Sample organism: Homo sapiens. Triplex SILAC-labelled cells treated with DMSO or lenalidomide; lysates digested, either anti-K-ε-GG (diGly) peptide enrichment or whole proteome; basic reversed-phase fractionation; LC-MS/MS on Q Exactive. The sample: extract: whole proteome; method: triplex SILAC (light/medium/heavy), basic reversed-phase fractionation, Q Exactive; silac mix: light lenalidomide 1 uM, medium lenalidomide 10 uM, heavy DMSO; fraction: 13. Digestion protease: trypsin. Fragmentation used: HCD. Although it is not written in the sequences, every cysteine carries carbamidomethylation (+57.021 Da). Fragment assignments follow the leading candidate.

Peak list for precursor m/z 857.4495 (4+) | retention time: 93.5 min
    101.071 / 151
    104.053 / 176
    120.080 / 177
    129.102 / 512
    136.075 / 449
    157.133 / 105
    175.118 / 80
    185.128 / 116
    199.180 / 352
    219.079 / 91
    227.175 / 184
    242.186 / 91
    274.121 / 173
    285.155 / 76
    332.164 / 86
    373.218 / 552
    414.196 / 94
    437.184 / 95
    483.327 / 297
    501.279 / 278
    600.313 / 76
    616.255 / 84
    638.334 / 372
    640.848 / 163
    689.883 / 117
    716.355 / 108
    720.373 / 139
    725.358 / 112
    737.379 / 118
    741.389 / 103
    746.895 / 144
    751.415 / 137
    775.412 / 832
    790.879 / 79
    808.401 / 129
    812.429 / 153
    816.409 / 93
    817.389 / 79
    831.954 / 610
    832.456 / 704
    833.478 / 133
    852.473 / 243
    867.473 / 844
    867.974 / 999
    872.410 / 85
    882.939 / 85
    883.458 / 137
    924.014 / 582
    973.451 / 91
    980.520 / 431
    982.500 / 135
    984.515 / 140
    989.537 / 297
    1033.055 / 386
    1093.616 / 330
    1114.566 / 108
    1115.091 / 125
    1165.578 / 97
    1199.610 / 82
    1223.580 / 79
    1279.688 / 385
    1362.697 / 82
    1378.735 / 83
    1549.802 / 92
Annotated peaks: 175.118 is y1+ | 373.218 is y3+ | 501.279 is y4+ | 638.334 is y5+ | 751.415 is y6+ | 852.473 is y7+ | 980.520 is y8+ | 1093.616 is y9+ | 1279.688 is y10+ | 1378.735 is y11+ | 689.883 is y11++ | 746.895 is y12++ | 1549.802 is y13+ | 775.412 is y13++ | 831.954 is y14++ | 867.473 is y15++ | 924.014 is y16++ | 989.537 is y17++ | 1033.055 is y18++ | 1114.566 is y19++ | 227.175 is b2+ | 483.327 is b4+ | 1199.610 is b11+ | 600.313 is b11++ | 1362.697 is b12+ | 725.358 is b13++ | 790.879 is b14++ | 882.939 is b16++ | 716.355 is b13-H2O++ | 199.180 is a2+ | 157.133 is internal-LA-CO | 185.128 is internal-LA | 219.079 is internal-SM | 242.186 is internal-LK | 285.155 is internal-LGN | 332.164 is internal-SML | 414.196 is internal-QPST | 616.255 is internal-PSTQSD | 101.071 is imm. Q | 104.053 is imm. M | 136.075 is imm. Y | 832.456 is y14++ isotope | 867.974 is y15++ isotope
Peptide: ILKQPSTQSDTYSMLALGNVWLQTLHQPTR
Confidence: near certain
Alternatives: -
Modifications: none
Chemical formula: C152H244N42O46S
Theoretical neutral mass: 3425.7766 Da
Bonds covered: 20 of 29
Source protein: RNA polymerase-associated protein CTR9 homolog (CTR9, Q6PD62)